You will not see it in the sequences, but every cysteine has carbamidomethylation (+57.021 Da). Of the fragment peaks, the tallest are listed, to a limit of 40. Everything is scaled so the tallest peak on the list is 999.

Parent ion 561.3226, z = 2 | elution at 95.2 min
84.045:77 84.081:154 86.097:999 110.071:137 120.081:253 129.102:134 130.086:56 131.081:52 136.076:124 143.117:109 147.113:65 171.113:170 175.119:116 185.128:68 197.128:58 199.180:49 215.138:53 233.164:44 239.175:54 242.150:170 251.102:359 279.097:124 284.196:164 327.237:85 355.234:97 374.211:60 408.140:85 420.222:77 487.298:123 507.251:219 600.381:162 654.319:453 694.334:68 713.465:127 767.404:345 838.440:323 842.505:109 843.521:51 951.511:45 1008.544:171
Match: IGLALFSGSTR
Chance of being right: 90%
Chemical formula: C50H84N14O15
Theoretical neutral mass: 1120.6241 Da
Mass error: +5.9 ppm
Intensity explained: 62%
Cleavages seen: 8 of 10
Peak identities:
84.045 77 none
84.081 154 none
86.097 999 Imm-L/I
110.071 137 none
120.081 253 Imm-F
129.102 134 none
130.086 56 none
131.081 52 none
136.076 124 none
143.117 109 a2
147.113 65 none
171.113 170 b2
175.119 116 y1
185.128 68 LA internal
197.128 58 none
199.180 49 none
215.138 53 none
233.164 44 none
239.175 54 none
242.150 170 GLA internal
251.102 359 none
279.097 124 none
284.196 164 b3
327.237 85 a4
355.234 97 b4
374.211 60 none
408.140 85 none
420.222 77 y4
487.298 123 none
507.251 219 y5
600.381 162 none
654.319 453 y6
694.334 68 none
713.465 127 none
767.404 345 y7
838.440 323 y8
842.505 109 none
843.521 51 none
951.511 45 none
1008.544 171 y10

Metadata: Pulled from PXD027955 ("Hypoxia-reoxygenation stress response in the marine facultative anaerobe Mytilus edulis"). The sample was taken from Mytilus edulis. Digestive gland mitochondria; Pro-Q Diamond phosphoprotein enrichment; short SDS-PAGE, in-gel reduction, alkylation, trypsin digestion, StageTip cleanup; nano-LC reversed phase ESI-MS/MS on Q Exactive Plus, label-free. Conditions of this sample: material: digestive gland mitochondria; extract: phosphoprotein enrichment; treatment: hypoxia-reoxygenation (10 min anoxia, 15 min reoxygenation). Proteins were cut into peptides with trypsin.